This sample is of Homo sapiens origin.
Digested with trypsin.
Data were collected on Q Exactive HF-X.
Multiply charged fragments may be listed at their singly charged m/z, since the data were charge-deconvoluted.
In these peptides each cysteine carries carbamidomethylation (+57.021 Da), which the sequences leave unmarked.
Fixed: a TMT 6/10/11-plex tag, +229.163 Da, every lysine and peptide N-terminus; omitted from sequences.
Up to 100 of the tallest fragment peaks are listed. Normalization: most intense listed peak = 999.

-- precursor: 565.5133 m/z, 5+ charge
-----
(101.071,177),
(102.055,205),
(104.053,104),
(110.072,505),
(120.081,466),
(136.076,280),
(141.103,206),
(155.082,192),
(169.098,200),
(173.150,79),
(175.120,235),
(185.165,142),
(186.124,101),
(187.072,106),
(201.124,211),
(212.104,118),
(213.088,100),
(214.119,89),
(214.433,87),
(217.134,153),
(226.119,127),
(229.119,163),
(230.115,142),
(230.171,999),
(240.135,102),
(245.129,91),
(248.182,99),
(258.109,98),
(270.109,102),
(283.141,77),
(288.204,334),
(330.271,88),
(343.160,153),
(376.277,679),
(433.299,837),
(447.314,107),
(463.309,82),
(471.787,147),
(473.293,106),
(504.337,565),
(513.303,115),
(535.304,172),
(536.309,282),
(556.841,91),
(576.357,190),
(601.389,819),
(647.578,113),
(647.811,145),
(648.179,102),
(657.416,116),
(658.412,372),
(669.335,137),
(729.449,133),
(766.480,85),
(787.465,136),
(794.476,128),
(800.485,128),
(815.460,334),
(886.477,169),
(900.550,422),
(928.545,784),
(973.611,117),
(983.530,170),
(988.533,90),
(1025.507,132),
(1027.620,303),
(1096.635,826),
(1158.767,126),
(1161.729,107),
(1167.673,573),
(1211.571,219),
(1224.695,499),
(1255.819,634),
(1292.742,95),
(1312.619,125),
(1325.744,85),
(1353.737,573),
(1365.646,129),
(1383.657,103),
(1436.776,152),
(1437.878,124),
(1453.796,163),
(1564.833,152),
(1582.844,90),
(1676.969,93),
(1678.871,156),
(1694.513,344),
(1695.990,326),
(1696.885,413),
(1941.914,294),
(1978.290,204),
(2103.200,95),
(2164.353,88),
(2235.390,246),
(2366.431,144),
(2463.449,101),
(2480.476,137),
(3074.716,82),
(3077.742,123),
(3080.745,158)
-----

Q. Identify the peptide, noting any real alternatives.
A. RVENSIPAAGETQNVEVAAGPAGK
Estimated probability: 0.99
Lower-ranked matches: -

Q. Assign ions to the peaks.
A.
376.277 y(1)
433.299 y(2)
504.337 y(3)
601.389 y(4)
658.412 y(5)
729.449 y(6)
800.485 y(7)
815.460 b(5)
928.545 b(6)
513.303 b(7)++
1096.635 b(8)
1167.673 b(9)
1224.695 b(10)
1353.737 b(11)
1582.844 b(13)
1696.885 b(14)
1453.796 y(13)-NH3
1436.776 b(12)-H2O
1564.833 b(13)-H2O
1678.871 b(14)-H2O
787.465 a(5)
900.550 a(6)
1325.744 a(11)
226.119 int(AGP)
240.135 int(PAA)
258.109 int(AGE)
283.141 int(GPAG)
343.160 int(VEN)
101.071 Q immonium
102.055 E immonium
230.171 intact tag

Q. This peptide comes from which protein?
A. Spliceosome associated factor 3, U4/U6 recycling protein (SART3, Q15020), residues 646 to 669.

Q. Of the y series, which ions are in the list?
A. y1, y2, y3, y4, y5, y6 and y7.

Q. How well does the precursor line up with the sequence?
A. Calculation gives m/z 565.5131, hence an error of +0.3 ppm.